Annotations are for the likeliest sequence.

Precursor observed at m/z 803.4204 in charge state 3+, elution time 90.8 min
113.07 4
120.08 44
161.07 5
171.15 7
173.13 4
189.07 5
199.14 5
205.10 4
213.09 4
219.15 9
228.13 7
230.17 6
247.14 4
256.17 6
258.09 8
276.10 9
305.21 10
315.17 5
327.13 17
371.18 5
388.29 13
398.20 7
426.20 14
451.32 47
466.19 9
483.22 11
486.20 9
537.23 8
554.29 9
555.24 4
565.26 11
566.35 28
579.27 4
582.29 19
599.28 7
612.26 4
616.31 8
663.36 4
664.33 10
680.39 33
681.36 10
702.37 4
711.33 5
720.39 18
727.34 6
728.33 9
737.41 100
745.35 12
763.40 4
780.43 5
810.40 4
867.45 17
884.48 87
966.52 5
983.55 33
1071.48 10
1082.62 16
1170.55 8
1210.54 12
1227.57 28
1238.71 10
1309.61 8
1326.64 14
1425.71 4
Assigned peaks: 451.32 (y1 +K[TMTpro]), 566.35 (y2 +D), 680.39 (y3 +N), 737.41 (y4 +G), 884.48 (y5 +F), 983.55 (y6 +V), 1082.62 (y7 +V), 1238.71 (y9 +GV), 189.07 (b2 +GM), 276.10 (b3 +S), 616.31 (b6 +LNL), 745.35 (b7 +E), 1071.48 (b10 +PDN), 1170.55 (b11 +V), 1227.57 (b12 +G), 1326.64 (b13 +V), 1425.71 (b14 +V), 663.36 (y3-NH3), 720.39 (y4-NH3), 867.45 (y5-NH3), 966.52 (y6-NH3), 258.09 (b3-H2O), 371.18 (b4-H2O), 486.20 (b5-NH3), 599.28 (b6-NH3), 727.34 (b7-H2O), 728.33 (b7-NH3), 1210.54 (b12-NH3), 1309.61 (b13-NH3), 161.07 (a2), 171.15 (internal VV-CO), 199.14 (internal VV), 205.10 (internal FG), 213.09 (internal PD), 219.15 (internal VF-CO), 228.13 (internal LN), 247.14 (internal VF), 256.17 (internal VGV), 315.17 (internal SLN), 327.13 (internal PDN), 426.20 (internal PDNV), 483.22 (internal PDNVG), 582.29 (internal PDNVGV), 120.08 (F immonium), 305.21 (intact tag)
Peptide: GMSLNLEPDNVGVVVFGNDK[TMTpro] (confident)
PTMs: a TMTpro tag on K20 | Formula: C99[13C]7H171N25[15N]2O34S | Monoisotopic mass: 2407.2378 Da | Mass error: +0.7 ppm | Matched intensity: 85% | Bonds covered: 14 of 19 | Order not fixed by the main ion series: G1-M2, L4-L6, P8-N10

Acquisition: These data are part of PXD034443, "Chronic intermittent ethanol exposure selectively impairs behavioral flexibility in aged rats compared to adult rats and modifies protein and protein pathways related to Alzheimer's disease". The sample was taken from Rattus norvegicus. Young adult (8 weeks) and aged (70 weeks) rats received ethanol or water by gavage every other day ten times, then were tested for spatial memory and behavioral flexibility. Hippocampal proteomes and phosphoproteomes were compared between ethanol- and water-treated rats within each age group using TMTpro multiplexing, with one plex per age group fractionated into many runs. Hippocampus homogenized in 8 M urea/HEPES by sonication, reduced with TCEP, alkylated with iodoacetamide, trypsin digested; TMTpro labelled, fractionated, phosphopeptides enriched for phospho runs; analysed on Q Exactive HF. Conditions of this sample: material: hippocampus; time: young adult (8 weeks old at start); tmt mix: ethanol gavage and water gavage rats; fraction: 21. Cleavage enzyme: trypsin. Mass spectrometer: Q Exactive HF.